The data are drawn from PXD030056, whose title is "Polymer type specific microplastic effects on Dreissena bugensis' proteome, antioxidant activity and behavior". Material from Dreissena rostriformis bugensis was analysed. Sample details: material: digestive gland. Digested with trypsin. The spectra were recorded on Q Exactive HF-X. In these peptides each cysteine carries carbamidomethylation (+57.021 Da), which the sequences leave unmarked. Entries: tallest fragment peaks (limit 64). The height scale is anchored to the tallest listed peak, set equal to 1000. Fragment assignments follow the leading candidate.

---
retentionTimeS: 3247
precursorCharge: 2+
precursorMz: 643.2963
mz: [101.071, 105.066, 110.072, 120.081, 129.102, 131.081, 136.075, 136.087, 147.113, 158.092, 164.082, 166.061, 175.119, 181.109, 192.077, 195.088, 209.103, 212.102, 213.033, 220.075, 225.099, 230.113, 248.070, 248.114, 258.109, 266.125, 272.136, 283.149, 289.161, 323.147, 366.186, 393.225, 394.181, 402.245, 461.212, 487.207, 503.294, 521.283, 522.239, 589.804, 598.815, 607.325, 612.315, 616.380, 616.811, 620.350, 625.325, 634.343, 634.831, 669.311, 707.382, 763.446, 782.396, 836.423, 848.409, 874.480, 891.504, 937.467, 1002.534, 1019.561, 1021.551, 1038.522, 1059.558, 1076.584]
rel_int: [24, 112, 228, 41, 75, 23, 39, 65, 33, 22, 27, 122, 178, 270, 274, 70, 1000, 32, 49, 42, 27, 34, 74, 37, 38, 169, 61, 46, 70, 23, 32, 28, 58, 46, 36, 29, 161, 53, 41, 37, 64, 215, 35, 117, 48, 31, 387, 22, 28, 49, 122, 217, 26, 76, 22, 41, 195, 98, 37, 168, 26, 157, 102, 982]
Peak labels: 175.119 [y1] | 393.225 [y3] | 521.283 [y4] | 620.350 [y5] | 707.382 [y6] | 836.423 [y7] | 937.467 [y8] | 1038.522 [y9] | 248.070 [b2] | 158.092 [y1-NH3] | 220.075 [a2] | 101.071 [immonium Q] | 120.081 [immonium F]
ID: SCTTESVQFAR (confidence 90%)
Modifications: only the fixed ones | Calculated monoisotopic mass: 1284.5769 Da | Mass error: +0.9 ppm | Explained intensity: 13% | Residues whose order the peaks leave open: S1-C2, F9-A10